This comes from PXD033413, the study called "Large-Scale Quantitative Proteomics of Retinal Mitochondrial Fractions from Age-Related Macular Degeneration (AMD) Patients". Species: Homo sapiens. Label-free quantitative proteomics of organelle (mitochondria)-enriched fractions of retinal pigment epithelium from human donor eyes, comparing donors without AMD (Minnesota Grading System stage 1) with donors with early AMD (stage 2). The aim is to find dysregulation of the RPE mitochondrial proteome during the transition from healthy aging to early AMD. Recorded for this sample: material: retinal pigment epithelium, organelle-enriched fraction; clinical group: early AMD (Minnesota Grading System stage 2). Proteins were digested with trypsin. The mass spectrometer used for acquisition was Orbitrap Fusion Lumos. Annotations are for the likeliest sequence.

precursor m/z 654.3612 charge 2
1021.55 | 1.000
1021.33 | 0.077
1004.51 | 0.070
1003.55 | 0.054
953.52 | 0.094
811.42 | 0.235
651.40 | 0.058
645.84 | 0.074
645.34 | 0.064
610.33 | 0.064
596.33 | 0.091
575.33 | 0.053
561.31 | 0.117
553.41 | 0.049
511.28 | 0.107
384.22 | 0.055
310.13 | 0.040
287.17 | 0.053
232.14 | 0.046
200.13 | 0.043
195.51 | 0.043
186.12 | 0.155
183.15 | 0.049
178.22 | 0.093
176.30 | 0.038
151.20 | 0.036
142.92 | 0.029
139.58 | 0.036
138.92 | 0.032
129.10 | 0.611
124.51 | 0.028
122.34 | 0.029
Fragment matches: 232.14 is y2 +GR, 596.33 is y6, 811.42 is y8 +SQ, 1021.55 is y10 +PI, 511.28 is y10++, 575.33 is y11++ +K, 287.17 is b3 +TGK, 384.22 is b4 +P, 1003.55 is y10-H2O, 186.12 is int(GK)
Sequence: TGKPISQGGIHGR
Posterior probability: 0.99
Molecular formula: C55H94N20O17 | Theoretical neutral mass: 1306.7106 Da | Backbone bonds with an ion: 6 of 12 | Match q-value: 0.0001 | Precursor neutral mass: 1306.708 Da | Order not fixed by the main ion series: T1-G2, S6-Q7, G8-H11, G12-R13